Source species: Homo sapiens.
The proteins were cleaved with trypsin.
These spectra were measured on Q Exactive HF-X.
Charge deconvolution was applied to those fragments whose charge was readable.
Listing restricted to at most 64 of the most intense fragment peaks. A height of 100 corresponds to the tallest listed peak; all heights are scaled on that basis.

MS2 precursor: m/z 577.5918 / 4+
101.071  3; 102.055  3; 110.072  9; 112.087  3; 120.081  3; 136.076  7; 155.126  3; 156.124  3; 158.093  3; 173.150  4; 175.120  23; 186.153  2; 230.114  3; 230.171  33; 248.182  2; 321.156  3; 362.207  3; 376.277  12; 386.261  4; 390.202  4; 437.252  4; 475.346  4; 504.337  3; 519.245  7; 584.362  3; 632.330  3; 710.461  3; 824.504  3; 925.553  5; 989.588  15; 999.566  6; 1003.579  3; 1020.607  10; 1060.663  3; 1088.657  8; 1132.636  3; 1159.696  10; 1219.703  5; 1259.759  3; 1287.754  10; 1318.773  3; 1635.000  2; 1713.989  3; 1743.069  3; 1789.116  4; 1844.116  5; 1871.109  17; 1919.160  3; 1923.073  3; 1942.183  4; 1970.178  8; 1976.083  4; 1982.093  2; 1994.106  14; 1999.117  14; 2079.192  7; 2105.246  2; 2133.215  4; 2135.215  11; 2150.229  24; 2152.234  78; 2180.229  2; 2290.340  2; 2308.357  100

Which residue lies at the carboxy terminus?
It is arginine (R).

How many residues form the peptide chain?
A total of 13 residues.

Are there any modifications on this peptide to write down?
Yes, the peptide is modified: a TMT 6/10/11-plex tag on the N-terminus, carbamidomethylation on C1, a TMT 6/10/11-plex tag on K4 and a TMT 6/10/11-plex tag on K9.

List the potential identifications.
[+229.1629]-C[+57.0215]EIK[+229.1629]VAQPK[+229.1629]EVYR (confidence 0.99)

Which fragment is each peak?
imm Q = 101.071; imm E = 102.055; imm R-NH3 = 112.087; imm Y = 136.076; y1-NH3 = 158.093; y1 = 175.120; tag ion = 230.171; y2-NH3 = 321.156; a1 = 362.207; b1 = 390.202; y3 = 437.252; b2 = 519.245; PK[+229.1629]E internal = 584.362; b3 = 632.330; b4 = 989.588; y6-NH3 = 1003.579; y6 = 1020.607; a5 = 1060.663; b5 = 1088.657; b6 = 1159.696; y8 = 1219.703; a7 = 1259.759; b7 = 1287.754; y9 = 1318.773; y11 = 1789.116; b10 = 1871.109; a11 = 1942.183; b11 = 1970.178

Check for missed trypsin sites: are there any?
Total missed: 2 (after K4 and K9).

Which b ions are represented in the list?
b1, b2, b3, b4, b5, b6, b7, b10 and b11.

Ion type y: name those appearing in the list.
y1, y3, y6, y8, y9 and y11.

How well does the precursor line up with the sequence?
Calculated m/z: 577.5920; error: -0.4 ppm.